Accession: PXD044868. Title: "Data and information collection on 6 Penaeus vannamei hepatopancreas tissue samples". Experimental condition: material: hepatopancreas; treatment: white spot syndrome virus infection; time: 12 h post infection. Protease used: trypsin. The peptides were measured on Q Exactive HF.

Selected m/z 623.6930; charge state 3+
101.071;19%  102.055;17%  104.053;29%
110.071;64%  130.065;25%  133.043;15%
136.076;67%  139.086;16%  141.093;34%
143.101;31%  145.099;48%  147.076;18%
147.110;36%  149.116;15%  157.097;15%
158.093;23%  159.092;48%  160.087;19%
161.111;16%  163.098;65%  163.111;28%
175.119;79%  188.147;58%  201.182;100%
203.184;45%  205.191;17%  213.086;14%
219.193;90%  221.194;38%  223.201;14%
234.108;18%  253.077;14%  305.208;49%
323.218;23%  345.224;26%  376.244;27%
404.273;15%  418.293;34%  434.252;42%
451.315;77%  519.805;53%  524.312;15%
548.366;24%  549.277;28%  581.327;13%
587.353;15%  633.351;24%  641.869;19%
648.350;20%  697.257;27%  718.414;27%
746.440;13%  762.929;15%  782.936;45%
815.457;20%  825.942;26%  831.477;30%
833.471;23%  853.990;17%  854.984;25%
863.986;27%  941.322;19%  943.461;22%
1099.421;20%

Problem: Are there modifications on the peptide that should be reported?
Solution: Yes. To report: an iTRAQ 8-plex tag on the N-terminus and an iTRAQ 8-plex tag on K2.

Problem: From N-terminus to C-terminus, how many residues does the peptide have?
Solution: The peptide has 11 residues.

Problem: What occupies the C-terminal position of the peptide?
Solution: Arginine (R).

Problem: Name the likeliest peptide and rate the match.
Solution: (+304.21)-EK(+304.21)GDLMLEIGR
Reliability: 0.99

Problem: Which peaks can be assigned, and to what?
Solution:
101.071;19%[?]  102.055;17%[Imm-E]  104.053;29%[Imm-M]
110.071;64%[?]  130.065;25%[?]  133.043;15%[?]
136.076;67%[?]  139.086;16%[?]  141.093;34%[?]
143.101;31%[?]  145.099;48%[?]  147.076;18%[?]
147.110;36%[?]  149.116;15%[?]  157.097;15%[?]
158.093;23%[y(1)-NH3]  159.092;48%[?]  160.087;19%[?]
161.111;16%[?]  163.098;65%[?]  163.111;28%[?]
175.119;79%[y(1)]  188.147;58%[?]  201.182;100%[?]
203.184;45%[?]  205.191;17%[?]  213.086;14%[?]
219.193;90%[?]  221.194;38%[?]  223.201;14%[?]
234.108;18%[?]  253.077;14%[?]  305.208;49%[?]
323.218;23%[?]  345.224;26%[y(3)]  376.244;27%[?]
404.273;15%[?]  418.293;34%[?]  434.252;42%[b(1)]
451.315;77%[?]  519.805;53%[b(4)(2+)]  524.312;15%[?]
548.366;24%[?]  549.277;28%[?]  581.327;13%[?]
587.353;15%[y(5)]  633.351;24%[b(6)-NH3(2+)]  641.869;19%[b(6)(2+)]
648.350;20%[?]  697.257;27%[?]  718.414;27%[y(10)(2+)]
746.440;13%[?]  762.929;15%[b(8)(2+)]  782.936;45%[?]
815.457;20%[?]  825.942;26%[?]  831.477;30%[y(7)]
833.471;23%[?]  853.990;17%[?]  854.984;25%[?]
863.986;27%[?]  941.322;19%[?]  943.461;22%[?]
1099.421;20%[?]

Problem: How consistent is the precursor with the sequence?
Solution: The error is -4.2 ppm relative to the theoretical m/z of 623.6956.

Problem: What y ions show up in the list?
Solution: y1, y3, y5, y7 and y10.